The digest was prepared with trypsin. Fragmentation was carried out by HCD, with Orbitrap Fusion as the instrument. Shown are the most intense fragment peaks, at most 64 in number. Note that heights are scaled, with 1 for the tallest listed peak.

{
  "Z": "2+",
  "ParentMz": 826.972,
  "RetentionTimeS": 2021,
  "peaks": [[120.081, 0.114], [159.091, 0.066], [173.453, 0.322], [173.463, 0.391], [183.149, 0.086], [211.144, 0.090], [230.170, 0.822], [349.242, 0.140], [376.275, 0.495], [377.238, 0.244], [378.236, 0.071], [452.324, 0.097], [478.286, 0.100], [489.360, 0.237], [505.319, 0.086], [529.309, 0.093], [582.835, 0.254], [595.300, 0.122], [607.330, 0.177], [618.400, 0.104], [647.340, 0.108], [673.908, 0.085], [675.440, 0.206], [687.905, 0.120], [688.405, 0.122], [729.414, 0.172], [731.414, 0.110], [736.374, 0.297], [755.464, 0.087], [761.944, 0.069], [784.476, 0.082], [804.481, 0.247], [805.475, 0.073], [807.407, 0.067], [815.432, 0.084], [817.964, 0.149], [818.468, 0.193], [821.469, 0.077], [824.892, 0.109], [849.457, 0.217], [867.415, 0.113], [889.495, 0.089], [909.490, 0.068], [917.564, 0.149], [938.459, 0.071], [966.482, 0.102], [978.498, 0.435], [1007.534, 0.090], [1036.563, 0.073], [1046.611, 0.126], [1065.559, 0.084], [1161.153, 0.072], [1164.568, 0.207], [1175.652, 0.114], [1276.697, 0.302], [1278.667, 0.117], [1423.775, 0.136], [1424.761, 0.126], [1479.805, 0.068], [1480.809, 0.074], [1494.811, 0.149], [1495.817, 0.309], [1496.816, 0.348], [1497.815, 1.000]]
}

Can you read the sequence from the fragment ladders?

Precursor record: m/z 826.972 | charge 2+ | neutral mass 1651.929 Da.

y ions read from the C-terminal end; the starting point is water plus a proton (19.018):
y1 376.275: +357.257 = K(+229.16)
y2 489.360: +113.085 = L/I
y3 675.440: +186.080 = W
y4 804.481: +129.041 = E
y5 917.564: +113.083 = L/I
y6 1046.611: +129.047 = E
y7 1175.652: +129.041 = E
y8 1276.697: +101.045 = T
Difference between MH+ and the last y ion: 376.24 = F with the terminal +229.16

In the b series, reading runs from the N-terminus and begins at a proton (1.007):
b1 377.238: +376.231 = F with the terminal +229.16
b2 478.286: +101.048 = T
b3 607.330: +129.044 = E
b4 736.374: +129.044 = E
b5 849.457: +113.083 = L/I
b6 978.498: +129.041 = E
b7 1164.568: +186.070 = W
From the last b ion up to MH+ less water: 470.36 = a gap that could be K(+229.16) + L/I

The peptide that matches is [TMT6plex]-FTEEIEWLK[TMT6plex], with a calculated mass of 1651.923 Da. The ladders do not distinguish L from I.

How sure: 0.99
Assigned peaks: 376.275 y1+ | 489.360 y2+ | 675.440 y3+ | 804.481 y4+ | 917.564 y5+ | 1046.611 y6+ | 1175.652 y7+ | 1276.697 y8+ | 377.238 b1+ | 478.286 b2+ | 607.330 b3+ | 736.374 b4+ | 849.457 b5+ | 978.498 b6+ | 1164.568 b7+ | 349.242 a1+ | 817.964 prec-H2O++ | 120.081 immonium F | 159.091 immonium W | 230.170 whole tag | 818.468 prec-H2O++ isotope